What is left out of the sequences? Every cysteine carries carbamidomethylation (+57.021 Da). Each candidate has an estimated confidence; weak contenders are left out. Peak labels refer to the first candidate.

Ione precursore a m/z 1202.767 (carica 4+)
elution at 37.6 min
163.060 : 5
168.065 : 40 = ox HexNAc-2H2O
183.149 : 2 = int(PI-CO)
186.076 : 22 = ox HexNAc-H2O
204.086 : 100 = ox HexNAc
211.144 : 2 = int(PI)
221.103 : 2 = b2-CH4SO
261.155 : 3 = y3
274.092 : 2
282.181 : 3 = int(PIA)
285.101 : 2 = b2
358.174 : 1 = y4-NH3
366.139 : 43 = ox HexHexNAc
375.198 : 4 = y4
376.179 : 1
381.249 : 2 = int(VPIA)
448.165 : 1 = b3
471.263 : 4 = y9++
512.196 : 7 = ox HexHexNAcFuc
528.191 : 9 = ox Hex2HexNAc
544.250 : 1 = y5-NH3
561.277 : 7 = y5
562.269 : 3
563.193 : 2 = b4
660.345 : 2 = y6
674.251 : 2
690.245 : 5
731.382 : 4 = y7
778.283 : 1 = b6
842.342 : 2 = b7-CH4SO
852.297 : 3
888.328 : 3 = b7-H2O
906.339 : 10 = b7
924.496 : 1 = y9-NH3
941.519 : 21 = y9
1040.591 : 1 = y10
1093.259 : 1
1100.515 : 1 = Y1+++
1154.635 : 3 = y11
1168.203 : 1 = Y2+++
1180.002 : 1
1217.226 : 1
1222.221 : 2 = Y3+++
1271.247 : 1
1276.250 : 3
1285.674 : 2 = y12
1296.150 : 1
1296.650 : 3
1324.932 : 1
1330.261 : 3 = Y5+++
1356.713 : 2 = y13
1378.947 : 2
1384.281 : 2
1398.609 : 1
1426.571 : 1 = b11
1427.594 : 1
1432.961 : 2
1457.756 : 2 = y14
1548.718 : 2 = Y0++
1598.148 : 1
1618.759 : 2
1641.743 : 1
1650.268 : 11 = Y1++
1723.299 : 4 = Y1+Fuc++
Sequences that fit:
* M(ox)HYDQSQPPYYNVTAMNVPIAVWNGGK with an N-glycan of about 1712 Da, composition not settled, probability 90%

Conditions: The proteins were cleaved with trypsin. Fragmentation was carried out by HCD.